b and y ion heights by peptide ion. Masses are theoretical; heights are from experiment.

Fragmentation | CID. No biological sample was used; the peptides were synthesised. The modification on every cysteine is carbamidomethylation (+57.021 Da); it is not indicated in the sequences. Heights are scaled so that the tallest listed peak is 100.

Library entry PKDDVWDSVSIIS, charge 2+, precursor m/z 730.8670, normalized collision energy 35
219.134 6 y2
226.155 3 b2
332.218 2 y3
341.182 3 b3
371.182 6 b6(2+)
419.250 3 y4
428.695 2 b7(2+)
456.209 7 b4
472.211 3 b8(2+)
518.318 3 y5
521.746 2 b9(2+)
555.277 44 b5
565.262 10 b10(2+)
605.350 8 y6
621.804 52 b11(2+)
678.346 100 b12(2+)
682.341 6 y12(2+)
720.377 9 y7
741.357 24 b6
856.384 50 b7
906.457 17 y8
943.416 15 b8
1005.525 3 y9
1042.484 37 b9
1129.516 16 b10
1242.600 56 b11

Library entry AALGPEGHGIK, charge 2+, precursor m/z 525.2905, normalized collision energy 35
256.166 4 b3
313.187 6 b4
317.218 4 y3
369.201 16 y7(2+)
397.711 34 y8(2+)
454.277 100 y4
489.772 12 y10(2+)
511.299 7 y5
640.341 2 y6
733.363 5 b8
737.394 38 y7
790.384 2 b9
794.416 49 y8
903.468 8 b10
907.500 8 y9

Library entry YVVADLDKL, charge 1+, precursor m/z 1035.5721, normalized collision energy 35
362.207 13 b3
375.224 9 y3
433.245 8 b4
488.308 26 y4
548.271 33 b5
603.335 25 y5
661.356 63 b6
674.372 39 y6
773.440 49 y7
776.383 100 b7
872.509 2 y8
904.477 71 b8

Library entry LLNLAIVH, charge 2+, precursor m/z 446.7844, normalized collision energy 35
156.077 7 y1
227.175 21 b2
276.679 7 y5(2+)
333.700 18 y6(2+)
341.218 11 b3
368.229 46 y3
390.242 50 y7(2+)
439.266 100 y4
454.302 4 b4
552.350 11 y5
666.393 46 y6
737.492 7 b7
779.477 43 y7

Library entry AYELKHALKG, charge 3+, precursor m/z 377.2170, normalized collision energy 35
204.134 6 y2
235.108 32 b2
263.161 14 y5(2+)
317.218 6 y3
327.208 8 y6(2+)
364.150 6 b3
371.698 16 b6(2+)
383.750 9 y7(2+)
388.255 12 y4
407.216 2 b7(2+)
448.272 100 y8(2+)
477.234 2 b4
525.314 14 y5
527.806 3 b9(2+)
529.803 84 y9(2+)
653.409 2 y6
766.493 1 y7

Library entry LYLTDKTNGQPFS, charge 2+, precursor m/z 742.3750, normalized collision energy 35
253.118 2 y2
277.155 2 b2
350.171 49 y3
478.230 2 y4
491.286 5 b4
535.251 1 y5
567.793 3 b10(2+)
604.301 2 y11(2+)
606.313 1 b5
616.320 6 b11(2+)
649.294 6 y6
685.833 4 y12(2+)
689.854 43 b12(2+)
835.456 6 b7
949.499 5 b8
993.464 18 y9
1006.520 3 b9
1134.579 100 b10

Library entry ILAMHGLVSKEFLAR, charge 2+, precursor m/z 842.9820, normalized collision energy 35
298.213 8 b3
359.240 2 y3
425.743 2 y7(2+)
429.253 1 b4
475.277 1 y8(2+)
506.309 22 y4
560.330 5 y10(2+)
566.312 20 b5
623.333 13 b6
628.859 37 y11(2+)
635.351 13 y5
694.379 20 y12(2+)
720.408 2 b13(2+)
729.898 54 y13(2+)
736.417 18 b7
755.926 1 b14(2+)
763.446 13 y6
786.440 18 y14(2+)
835.486 35 b8
850.478 39 y7
922.518 4 b9
949.547 42 y8
1050.613 6 b10
1062.631 21 y9
1119.652 100 y10
1179.655 4 b11
1256.711 34 y11
1326.724 2 b12
1387.751 5 y12
1439.808 2 b13
1458.789 4 y13
1510.845 5 b14

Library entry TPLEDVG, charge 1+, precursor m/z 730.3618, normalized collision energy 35
312.192 7 b3
419.177 4 y4
441.234 20 b4
532.261 3 y5
556.261 52 b5
629.314 8 y6
655.330 100 b6

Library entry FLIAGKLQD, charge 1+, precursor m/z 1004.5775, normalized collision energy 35
374.244 5 b3
375.187 2 y3
445.281 7 b4
502.302 8 b5
503.282 5 y4
560.304 17 y5
630.397 25 b6
631.341 25 y6
743.481 100 b7
744.425 19 y7
857.509 3 y8
871.540 77 b8

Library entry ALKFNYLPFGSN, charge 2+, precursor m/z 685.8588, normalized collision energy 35
277.114 2 y3
313.223 1 b3
424.183 2 y4
460.292 2 b4
521.235 100 y5
574.335 8 b5
576.316 4 b10(2+)
593.798 3 y10(2+)
619.832 8 b11(2+)
634.320 44 y6
650.340 2 y11(2+)
737.398 26 b6
797.383 7 y7
850.482 80 b7
911.426 2 y8
947.535 2 b8
1058.494 9 y9
1094.603 7 b9
1151.625 3 b10
1186.589 4 y10
1238.657 3 b11

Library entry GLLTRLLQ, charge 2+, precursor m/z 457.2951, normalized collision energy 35
147.076 30 y1
171.113 10 b2
260.160 20 y2
284.197 13 b3
372.242 59 y6(2+)
373.245 6 y3
384.261 12 b7(2+)
385.245 13 b4
428.784 13 y7(2+)
529.346 13 y4
541.346 12 b5
630.393 46 y5
654.430 27 b6
743.477 36 y6
767.514 100 b7

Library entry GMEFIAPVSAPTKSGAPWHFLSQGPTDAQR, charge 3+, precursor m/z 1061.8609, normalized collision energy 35
372.685 2 y7(2+)
374.215 3 y3
465.180 2 b4
536.773 2 y10(2+)
578.264 2 b5
649.301 6 b6
678.836 2 y12(2+)
687.342 2 y6
737.374 2 b15(2+)
744.363 6 y7
820.402 5 y14(2+)
821.419 2 b17(2+)
845.423 13 b8
855.921 3 y15(2+)
872.422 3 y8
884.432 1 y16(2+)
914.459 2 b18(2+)
927.948 3 y17(2+)
932.455 5 b9
959.454 7 y9
982.988 4 b19(2+)
991.995 2 y18(2+)
1003.492 2 b10
1042.519 3 y19(2+)
1072.538 3 y10
1091.045 13 y20(2+)
1100.544 1 b11
1113.064 3 b21(2+)
1126.564 7 y21(2+)
1156.580 2 b22(2+)
1170.080 17 y22(2+)
1201.592 2 b12
1219.607 12 y11
1220.609 13 b23(2+)
1249.120 2 b24(2+)
1268.141 100 y24(2+)
1303.659 52 y25(2+)
1348.171 2 b26(2+)
1356.666 3 y12
1360.201 5 y26(2+)
1405.684 4 b27(2+)
1433.735 5 y27(2+)
1441.203 1 b28(2+)
1505.232 3 b29(2+)
1544.778 3 b16
1639.798 2 y14
1641.830 2 b17